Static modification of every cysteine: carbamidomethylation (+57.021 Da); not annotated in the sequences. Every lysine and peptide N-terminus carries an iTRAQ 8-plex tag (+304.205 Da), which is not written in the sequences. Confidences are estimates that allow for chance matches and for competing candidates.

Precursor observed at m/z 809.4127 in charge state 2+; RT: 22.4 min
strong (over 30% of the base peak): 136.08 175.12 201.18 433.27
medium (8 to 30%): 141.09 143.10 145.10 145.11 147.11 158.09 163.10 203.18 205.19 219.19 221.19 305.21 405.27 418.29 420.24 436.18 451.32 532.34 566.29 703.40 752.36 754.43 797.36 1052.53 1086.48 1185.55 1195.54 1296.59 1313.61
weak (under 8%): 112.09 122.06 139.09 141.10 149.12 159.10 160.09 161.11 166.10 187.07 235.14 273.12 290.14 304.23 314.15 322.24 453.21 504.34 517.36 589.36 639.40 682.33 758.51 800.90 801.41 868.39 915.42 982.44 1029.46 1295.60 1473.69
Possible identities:
  QVGNYGEIYDR | 99%
Modifications: only the fixed ones | Formula: C64[13C]7H108N19[15N]O23 | Precursor error: +0.4 ppm | Share of listed intensity explained: 52% | Backbone bonds with an ion: 9 of 10 | Protein's organism: Microcystis aeruginosa | Residues the ladder does not order: G6-E7
Labelled peaks: [(175.12, "y_1"), (433.27, "b_1"), (136.08, "imm. Y"), (1185.55, "y_10"), (1086.48, "y_9"), (566.29, "y_4"), (305.21, "tag ion"), (532.34, "b_2"), (405.27, "a_1"), (1052.53, "b_7"), (158.09, "y_1-NH3"), (436.18, "y_3-NH3"), (703.40, "b_4"), (752.36, "y_6"), (273.12, "y_2-NH3"), (453.21, "y_3"), (290.14, "y_2"), (915.42, "y_7"), (112.09, "imm. R-NH3"), (504.34, "a_2"), (801.41, "prec-NH3^2 isotope"), (1029.46, "y_8"), (589.36, "b_3"), (800.90, "prec-NH3^2"), (187.07, "int GE")]

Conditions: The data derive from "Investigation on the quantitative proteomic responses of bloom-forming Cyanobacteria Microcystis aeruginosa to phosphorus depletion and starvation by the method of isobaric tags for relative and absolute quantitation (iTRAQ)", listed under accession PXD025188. The sample was prepared from Microcystis aeruginosa. Recorded for this sample: strain: FACHB-905; material: cells; medium: BG-11 with varied phosphorus; time: 7 days; mixed conditions: phosphorus 5.4 mg/L (2 replicates), 0.054 mg/L (3 replicates), 0 mg/L (3 replicates); fraction: SCX fraction 5. The protein sample was treated with trypsin for digestion. Mass spectrometer: Q Exactive HF. Fragmentation method: HCD.